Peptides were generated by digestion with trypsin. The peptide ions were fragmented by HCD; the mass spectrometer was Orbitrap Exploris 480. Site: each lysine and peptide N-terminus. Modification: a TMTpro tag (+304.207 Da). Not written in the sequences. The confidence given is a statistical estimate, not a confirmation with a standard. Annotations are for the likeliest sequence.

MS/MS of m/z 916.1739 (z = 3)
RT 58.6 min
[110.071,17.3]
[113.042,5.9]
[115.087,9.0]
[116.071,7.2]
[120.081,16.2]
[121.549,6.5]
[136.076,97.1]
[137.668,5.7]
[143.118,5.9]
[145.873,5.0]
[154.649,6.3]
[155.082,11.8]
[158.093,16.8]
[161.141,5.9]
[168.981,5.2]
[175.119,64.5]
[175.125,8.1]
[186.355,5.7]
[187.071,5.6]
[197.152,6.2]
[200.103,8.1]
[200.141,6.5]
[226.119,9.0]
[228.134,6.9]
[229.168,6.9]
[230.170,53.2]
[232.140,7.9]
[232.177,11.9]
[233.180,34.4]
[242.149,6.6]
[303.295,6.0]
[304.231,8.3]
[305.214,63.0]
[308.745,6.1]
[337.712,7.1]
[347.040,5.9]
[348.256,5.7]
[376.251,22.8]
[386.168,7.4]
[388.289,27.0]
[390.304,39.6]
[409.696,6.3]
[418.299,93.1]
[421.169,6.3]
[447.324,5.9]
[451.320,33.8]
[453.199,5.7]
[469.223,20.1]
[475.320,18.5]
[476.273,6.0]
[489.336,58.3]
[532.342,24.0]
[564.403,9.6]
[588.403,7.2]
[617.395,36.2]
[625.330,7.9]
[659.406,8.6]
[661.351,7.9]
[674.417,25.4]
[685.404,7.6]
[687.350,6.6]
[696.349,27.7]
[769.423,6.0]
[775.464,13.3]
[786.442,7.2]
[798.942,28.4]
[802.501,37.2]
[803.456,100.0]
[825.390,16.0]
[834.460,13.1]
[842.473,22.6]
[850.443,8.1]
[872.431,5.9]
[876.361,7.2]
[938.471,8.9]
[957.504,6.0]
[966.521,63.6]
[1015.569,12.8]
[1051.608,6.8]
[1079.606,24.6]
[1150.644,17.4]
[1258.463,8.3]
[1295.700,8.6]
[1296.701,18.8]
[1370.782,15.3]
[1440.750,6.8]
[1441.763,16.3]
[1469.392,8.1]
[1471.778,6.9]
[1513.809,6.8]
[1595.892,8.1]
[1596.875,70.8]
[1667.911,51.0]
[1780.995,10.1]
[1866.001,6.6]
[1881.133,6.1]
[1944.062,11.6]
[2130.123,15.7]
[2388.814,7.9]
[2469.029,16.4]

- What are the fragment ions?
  [(175.12, "y1 +R"), (469.22, "y3 +YM"), (696.35, "y5 +NI"), (825.39, "y6 +E"), (938.47, "y7 +I"), (1370.78, "y8 +K"), (1596.88, "y10 +PE"), (798.94, "y10++"), (1667.91, "y11 +A"), (834.46, "y11++"), (1781.00, "y12 +I"), (1944.06, "y13 +Y"), (2130.12, "y15 +GE"), (418.30, "b1 +L"), (489.34, "b2 +A"), (617.40, "b3 +Q"), (674.42, "b4 +G"), (803.46, "b5 +E"), (966.52, "b6 +Y"), (1079.61, "b7 +I"), (1150.64, "b8 +A"), (158.09, "y1-NH3"), (390.30, "a1"), (775.46, "a5"), (1051.61, "a7"), (187.07, "int(GE)"), (200.10, "int(AQ)"), (200.14, "int(NI-CO)"), (228.13, "int(NI)"), (386.17, "int(AQGE)"), (659.41, "int(PEK)"), (1015.57, "int(PEKIEN)"), (136.08, "immonium Y"), (305.21, "tag ion")]

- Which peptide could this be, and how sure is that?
  1. LAQGEYIAPEKIENIYMR 99%

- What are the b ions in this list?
  b1, b2, b3, b4, b5, b6, b7 and b8.

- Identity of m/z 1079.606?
  m/z 1079.606 corresponds to b7, i.e. the first 7 residues (LAQGEYI), charge 1+.

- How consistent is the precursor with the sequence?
  m/z (calc) = 916.1746; error = -0.8 ppm.